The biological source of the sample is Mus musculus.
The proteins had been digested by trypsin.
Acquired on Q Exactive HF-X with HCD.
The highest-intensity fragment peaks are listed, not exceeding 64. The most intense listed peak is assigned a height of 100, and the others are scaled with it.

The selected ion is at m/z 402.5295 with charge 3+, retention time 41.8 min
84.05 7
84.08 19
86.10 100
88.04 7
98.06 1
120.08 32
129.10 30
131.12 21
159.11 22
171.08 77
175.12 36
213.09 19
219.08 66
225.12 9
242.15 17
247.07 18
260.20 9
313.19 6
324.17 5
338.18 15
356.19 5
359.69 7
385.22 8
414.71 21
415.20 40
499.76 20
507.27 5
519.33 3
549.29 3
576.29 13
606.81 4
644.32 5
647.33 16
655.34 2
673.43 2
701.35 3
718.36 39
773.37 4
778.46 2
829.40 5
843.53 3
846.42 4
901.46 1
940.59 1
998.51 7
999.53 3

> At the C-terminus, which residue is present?
Arginine, symbol R.

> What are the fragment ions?
immonium Q-17 84.05
immonium L/I 86.10
a1 88.04
y1 175.12
a2 219.08
int. LQ 242.15
b2 247.07
int. LQA 313.19
y5(2+) 324.17
y2 338.18
y6(2+) 359.69
y7-18(2+) 414.71
y7-17(2+) 415.20
y4 576.29
y5 647.33
y6 718.36
y7-17 829.40
y7 846.42

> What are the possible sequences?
{"DMLQAATHYR": "almost certain"}
Further peaks fit a co-eluting peptide: LSVPDVPKEHFGQR/4 at m/z 402.97, with y4 507.27, y5 644.32, y6 773.37, y7 901.46, y8 998.51